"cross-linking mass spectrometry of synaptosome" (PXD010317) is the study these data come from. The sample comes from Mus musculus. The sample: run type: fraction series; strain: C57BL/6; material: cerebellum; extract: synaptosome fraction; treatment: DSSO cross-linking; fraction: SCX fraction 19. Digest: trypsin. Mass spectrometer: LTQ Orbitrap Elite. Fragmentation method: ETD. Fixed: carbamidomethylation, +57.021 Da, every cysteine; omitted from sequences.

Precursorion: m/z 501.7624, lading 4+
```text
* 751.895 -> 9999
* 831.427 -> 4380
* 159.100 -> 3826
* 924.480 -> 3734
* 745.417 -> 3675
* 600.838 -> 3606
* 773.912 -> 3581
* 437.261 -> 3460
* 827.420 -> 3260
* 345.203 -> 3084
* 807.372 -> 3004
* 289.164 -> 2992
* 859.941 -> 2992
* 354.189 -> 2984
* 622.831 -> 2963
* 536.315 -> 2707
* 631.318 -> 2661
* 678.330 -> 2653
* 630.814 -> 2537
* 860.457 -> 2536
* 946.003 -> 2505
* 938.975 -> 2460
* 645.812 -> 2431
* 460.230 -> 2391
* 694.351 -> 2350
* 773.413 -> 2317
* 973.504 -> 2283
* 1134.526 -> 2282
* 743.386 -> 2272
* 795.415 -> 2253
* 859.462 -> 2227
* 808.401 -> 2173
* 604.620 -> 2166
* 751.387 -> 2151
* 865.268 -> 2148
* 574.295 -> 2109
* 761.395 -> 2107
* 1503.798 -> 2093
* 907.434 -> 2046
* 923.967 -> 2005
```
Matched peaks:
* 159.100 = z1
* 345.203 = z3
* 460.230 = z4
* 761.395 = z7
* 630.814 = z11++
* 859.462 = c7
* 622.831 = c10++
* 773.413 = c13++
* 923.967 = c16++
* 631.318 = z11++ isotope
* 773.912 = c13++ isotope
Match: YIPKPENKPCSITDSVR (confidence 0.90)
Calculated monoisotopic mass: 2003.0146 Da
Backbone bonds with an ion: 6 of 16
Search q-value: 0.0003